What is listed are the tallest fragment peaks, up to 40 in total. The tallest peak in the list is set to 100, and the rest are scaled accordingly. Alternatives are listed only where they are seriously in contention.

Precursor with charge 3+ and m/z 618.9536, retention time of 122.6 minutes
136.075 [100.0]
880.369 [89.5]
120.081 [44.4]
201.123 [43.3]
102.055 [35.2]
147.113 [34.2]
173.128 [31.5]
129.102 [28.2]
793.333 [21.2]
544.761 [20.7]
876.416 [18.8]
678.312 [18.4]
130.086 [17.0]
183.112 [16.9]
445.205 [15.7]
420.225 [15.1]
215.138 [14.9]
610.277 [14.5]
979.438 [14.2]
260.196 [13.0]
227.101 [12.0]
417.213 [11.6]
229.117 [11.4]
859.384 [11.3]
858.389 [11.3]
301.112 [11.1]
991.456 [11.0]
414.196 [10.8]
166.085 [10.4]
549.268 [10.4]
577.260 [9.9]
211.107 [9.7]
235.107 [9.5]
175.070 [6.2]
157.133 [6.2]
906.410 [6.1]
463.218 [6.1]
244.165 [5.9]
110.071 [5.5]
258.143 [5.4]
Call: EVAYLGNEVSDEEC[Carbamidomethyl]LK (99%)
Error: +2.0 ppm; Backbone bonds with an ion: 10 of 15; Protein match: N-acylneuraminate cytidylyltransferase (CMAS, Q8NFW8); Residues: 367-382; Taxon: Homo sapiens; Residues the ladder does not order: E1-V2, A3-Y4, L5-E8
Annotated peaks: a1 at 102.055 | y1-H2O at 129.102 | y1-NH3 at 130.086 | immonium Y at 136.075 | y1 at 147.113 | a2 at 201.123 | b2-H2O at 211.107 | b2 at 229.117 | int AY at 235.107 | y2 at 260.196 | int GNE at 301.112 | int LGNE at 414.196 | y3 at 420.225 | b4-H2O at 445.205 | b4 at 463.218 | y4 at 549.268 | y5 at 678.312 | y6 at 793.333 | b8-H2O at 858.389 | b8-NH3 at 859.384 | b8 at 876.416 | y7 at 880.369 | y8 at 979.438

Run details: Biological source: Homo sapiens. The sample: material: colorectal tissue, microdissected cells (FFPE); clinical group: normal mucosa. Peptides were generated by digestion with trypsin. Fragmentation | HCD.